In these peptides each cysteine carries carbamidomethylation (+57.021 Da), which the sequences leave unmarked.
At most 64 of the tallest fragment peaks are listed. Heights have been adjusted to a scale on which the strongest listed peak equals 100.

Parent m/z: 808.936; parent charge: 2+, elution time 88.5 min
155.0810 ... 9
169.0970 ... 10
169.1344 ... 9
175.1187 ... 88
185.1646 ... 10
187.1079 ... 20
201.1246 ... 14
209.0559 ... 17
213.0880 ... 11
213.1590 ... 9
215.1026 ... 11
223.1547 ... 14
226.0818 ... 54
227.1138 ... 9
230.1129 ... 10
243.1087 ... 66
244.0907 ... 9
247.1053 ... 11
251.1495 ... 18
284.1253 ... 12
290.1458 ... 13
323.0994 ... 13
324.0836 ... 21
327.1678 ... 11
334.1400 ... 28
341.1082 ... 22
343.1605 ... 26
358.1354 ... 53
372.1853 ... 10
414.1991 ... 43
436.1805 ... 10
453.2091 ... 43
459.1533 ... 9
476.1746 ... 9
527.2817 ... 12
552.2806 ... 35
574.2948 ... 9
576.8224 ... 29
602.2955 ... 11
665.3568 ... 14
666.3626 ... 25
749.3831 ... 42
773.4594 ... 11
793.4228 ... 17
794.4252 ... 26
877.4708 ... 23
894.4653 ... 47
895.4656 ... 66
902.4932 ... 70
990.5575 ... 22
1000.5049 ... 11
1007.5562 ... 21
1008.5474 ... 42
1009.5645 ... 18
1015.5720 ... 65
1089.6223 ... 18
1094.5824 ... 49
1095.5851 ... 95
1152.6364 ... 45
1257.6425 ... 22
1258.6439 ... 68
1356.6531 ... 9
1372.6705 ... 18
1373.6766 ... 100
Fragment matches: 175.1187: y1; 247.1053: b2-18; 334.1400: b3-18; 574.2948: a5; 576.8224: y10^2+; 602.2955: b5; 902.4932: y8; 1015.5720: y9; 1152.6364: y10
First choice: YTSIHIEELSVVAR - probable, 90%
Molecular formula: C72H117N19O23
Theoretical neutral mass: 1615.8570 Da
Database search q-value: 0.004
From protein: DNA-directed RNA polymerase subunit beta (rpoB, Q1LI20)
Position in protein: 834-847
Taxon: Cupriavidus metallidurans
Measured neutral mass: 1615.857 Da
Residues the ladder does not order: Y1-I4, E7-A13
Probable co-eluting peptide: NQDYSLTQIVYDR/2 at m/z 807.89, with 243.1087: b2; 290.1458: y2; 358.1354: b3; 453.2091: y3; 552.2806: y4; 665.3568: y5; 793.4228: y6; 894.4653: y7; 1007.5562: y8; 1094.5824: y9; 1257.6425: y10; 1372.6705: y11

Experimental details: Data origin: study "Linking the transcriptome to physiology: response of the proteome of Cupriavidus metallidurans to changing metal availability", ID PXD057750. Sample origin: Cupriavidus metallidurans CH34. Sample conditions: medium: Tris-buffered mineral salt medium with sodium gluconate. For digestion, trypsin was used. Instrument = Orbitrap Exploris 480; fragmentation = HCD.